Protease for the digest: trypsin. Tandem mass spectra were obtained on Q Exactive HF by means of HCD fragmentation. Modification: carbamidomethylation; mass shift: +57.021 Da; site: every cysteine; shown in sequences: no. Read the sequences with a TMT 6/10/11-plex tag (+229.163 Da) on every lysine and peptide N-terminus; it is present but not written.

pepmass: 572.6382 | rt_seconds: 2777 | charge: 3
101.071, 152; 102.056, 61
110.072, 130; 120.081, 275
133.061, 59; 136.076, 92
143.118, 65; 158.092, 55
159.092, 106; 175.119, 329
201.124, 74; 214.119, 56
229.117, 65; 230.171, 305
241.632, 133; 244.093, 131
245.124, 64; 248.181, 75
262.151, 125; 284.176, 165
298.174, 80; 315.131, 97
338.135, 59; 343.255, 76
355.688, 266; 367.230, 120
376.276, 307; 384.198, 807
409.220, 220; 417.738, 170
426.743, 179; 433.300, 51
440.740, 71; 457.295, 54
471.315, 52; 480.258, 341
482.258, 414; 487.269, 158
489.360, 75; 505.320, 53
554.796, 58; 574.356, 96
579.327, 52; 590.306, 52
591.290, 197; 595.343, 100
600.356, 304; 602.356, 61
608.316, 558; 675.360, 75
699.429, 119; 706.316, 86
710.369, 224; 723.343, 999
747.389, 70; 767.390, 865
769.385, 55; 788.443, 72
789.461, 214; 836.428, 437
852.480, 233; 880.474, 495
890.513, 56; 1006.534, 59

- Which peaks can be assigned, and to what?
  101.07 [Q immonium]; 110.07 [H immonium]; 120.08 [F immonium]; 158.09 [y1-NH3]; 175.12 [y1]; 201.12 [int(DL-CO)]; 229.12 [int(DL)]; 230.17 [intact tag]; 241.63 [b2++]; 244.09 [int(DQ)]; 245.12 [y2-NH3]; 262.15 [y2]; 298.17 [b3++]; 315.13 [int(DQA)]; 355.69 [b4++]; 367.23 [b1]; 384.20 [b5++]; 409.22 [y3]; 440.74 [b6++]; 480.26 [y4]; 482.26 [b2]; 554.80 [b8++]; 590.31 [y5-H2O]; 591.29 [y5-NH3]; 595.34 [b3]; 608.32 [y5]; 706.32 [y6-NH3]; 710.37 [b4]; 723.34 [y6]; 767.39 [b5]; 836.43 [y7]; 852.48 [a6]; 880.47 [b6]; 1006.53 [y9]

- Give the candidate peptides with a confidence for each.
  HDLN[Deamidated]GLIDQAFSR (confident)

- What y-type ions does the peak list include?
  y1, y2, y3, y4, y5, y6, y7 and y9.

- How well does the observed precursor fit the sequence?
  The calculated value is m/z 572.6353, and the resulting error is +5.0 ppm.

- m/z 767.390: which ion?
  At m/z 767.390: b5, corresponding to the first 5 residues (HDLNG), charge 1+.